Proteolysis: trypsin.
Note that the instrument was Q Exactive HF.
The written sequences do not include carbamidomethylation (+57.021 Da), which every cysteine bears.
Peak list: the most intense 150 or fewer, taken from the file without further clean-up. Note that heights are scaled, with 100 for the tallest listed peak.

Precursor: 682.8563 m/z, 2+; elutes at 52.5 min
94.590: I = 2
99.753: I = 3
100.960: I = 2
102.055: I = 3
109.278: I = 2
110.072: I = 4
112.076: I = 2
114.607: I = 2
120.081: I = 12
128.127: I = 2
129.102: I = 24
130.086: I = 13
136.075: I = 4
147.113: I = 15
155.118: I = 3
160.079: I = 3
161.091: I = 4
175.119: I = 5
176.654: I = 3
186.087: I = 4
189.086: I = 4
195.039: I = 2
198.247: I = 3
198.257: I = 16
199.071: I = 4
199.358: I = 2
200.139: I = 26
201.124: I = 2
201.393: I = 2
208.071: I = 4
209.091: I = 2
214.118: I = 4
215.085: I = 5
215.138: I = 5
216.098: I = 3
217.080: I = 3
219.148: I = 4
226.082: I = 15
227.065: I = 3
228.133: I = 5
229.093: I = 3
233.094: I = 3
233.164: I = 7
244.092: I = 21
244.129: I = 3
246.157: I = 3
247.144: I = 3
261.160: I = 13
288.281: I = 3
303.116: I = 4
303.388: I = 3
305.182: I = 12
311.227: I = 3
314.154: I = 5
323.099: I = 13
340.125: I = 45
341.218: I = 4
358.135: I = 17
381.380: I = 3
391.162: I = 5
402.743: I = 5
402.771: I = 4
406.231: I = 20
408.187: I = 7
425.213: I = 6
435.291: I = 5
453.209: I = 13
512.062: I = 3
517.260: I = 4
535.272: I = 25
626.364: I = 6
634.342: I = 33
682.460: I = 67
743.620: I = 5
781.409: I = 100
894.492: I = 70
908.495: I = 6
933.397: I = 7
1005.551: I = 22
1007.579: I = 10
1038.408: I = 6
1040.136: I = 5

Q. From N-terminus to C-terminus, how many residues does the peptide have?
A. Residues: 12.

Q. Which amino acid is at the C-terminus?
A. That is lysine (K).

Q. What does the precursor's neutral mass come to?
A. A neutral mass of 1363.698 Da follows from (m/z − 1.00728) × 2.

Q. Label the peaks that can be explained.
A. 147.113: y1, 305.182: y3, 406.231: y4, 535.272: y5, 634.342: y6, 781.409: y7, 894.492: y8, 1007.579: y9, 244.092: b2, 358.135: b3, 129.102: y1-H2O, 130.086: y1-NH3, 200.139: y2-H2O, 201.124: y2-NH3, 517.260: y5-H2O, 226.082: b2-H2O, 227.065: b2-NH3, 340.125: b3-H2O, 453.209: b4-H2O, 102.055: a1, 216.098: a2, 161.091: internal TS-CO, 189.086: internal TS, 219.148: internal FV-CO, 228.133: internal NL, 229.093: internal NN, 233.164: internal LF-CO, 247.144: internal FV, 261.160: internal LF, 341.218: internal NLL, 120.081: immonium F

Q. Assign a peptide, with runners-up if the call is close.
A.
  ENNLLFVETSAK: confident